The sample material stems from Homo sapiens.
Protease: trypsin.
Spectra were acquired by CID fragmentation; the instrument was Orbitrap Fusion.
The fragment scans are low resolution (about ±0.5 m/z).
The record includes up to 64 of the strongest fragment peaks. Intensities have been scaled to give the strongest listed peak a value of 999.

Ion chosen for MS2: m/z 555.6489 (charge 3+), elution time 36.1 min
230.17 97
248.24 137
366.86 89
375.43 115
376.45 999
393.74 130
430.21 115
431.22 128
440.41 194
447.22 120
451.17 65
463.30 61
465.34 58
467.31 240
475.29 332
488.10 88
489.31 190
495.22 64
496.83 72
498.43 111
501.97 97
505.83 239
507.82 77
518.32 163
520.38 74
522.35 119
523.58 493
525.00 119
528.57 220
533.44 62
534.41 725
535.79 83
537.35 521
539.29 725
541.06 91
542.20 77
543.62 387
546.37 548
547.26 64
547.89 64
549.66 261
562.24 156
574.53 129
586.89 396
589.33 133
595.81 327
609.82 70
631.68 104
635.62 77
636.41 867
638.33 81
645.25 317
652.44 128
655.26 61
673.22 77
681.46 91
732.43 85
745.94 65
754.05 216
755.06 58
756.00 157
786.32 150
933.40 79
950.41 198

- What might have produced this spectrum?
  (tmt)-DQEALM(ox)K(ac)SVK(tmt) (confidence 98%)

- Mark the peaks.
  y4 2+ = 366.86, y1 = 376.45, b5 2+ = 393.74, y5 2+ = 440.41, b6 2+ = 467.31, y2 = 475.29, y6 2+ = 496.83, p-H2O 3+ = 549.66, y3 = 562.24, b8-H2O 2+ = 586.89, b8 2+ = 595.81, b9-H2O 2+ = 636.41, b9 2+ = 645.25, b4-H2O = 655.26, b4 = 673.22, y4 = 732.43, b5 = 786.32, b6 = 933.40